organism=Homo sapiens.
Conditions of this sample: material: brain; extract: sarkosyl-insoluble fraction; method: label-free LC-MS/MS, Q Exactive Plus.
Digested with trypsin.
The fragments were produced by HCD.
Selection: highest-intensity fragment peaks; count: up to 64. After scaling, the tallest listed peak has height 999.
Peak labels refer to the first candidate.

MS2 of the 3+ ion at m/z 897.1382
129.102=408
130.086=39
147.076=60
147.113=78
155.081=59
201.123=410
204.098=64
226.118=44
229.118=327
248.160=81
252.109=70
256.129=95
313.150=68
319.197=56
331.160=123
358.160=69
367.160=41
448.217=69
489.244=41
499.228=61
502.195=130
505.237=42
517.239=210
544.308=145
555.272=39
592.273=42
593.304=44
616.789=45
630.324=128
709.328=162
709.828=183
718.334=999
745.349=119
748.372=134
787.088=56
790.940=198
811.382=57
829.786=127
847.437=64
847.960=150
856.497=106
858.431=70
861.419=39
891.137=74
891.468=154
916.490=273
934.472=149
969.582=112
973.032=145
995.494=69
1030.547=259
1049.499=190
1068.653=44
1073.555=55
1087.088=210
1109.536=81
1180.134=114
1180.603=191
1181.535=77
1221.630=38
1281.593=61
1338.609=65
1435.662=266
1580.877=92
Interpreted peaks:
mz,ion
147.113,y1
248.160,y2
319.197,y3
544.308,y5
856.497,y8
969.582,y9
1068.653,y10
1580.877,y15
790.940,y15++
847.960,y16++
916.490,y17++
973.032,y18++
1030.547,y19++
1087.088,y20++
1180.134,y21++
787.088,y21+++
829.786,y22+++
331.160,b3
517.239,b4
630.324,b5
745.349,b6
858.431,b7
995.494,b8
1109.536,b9
555.272,b9++
811.382,b14++
1073.555,b19++
1221.630,b22++
129.102,y1-H2O
130.086,y1-NH3
313.150,b3-H2O
499.228,b4-H2O
489.244,b8-H2O++
891.137,precursor-H2O+++
891.468,precursor-NH3+++
201.123,ID-CO internal
226.118,PQ internal
229.118,ID internal
252.109,HN internal
Candidates, best first:
1. SDKWIDIHNPATNEVIGRVPQATK (0.99)
Modifications: none
From protein: Methylmalonate-semialdehyde/malonate-semialdehyde dehydrogenase [acylating], mitochondrial (ALDH6A1, Q02252)
Protein positions: 53-76
Taxon: Homo sapiens
Order not shown by the fragments: S1-D2, P10-E14, G17-V19, P20-Q21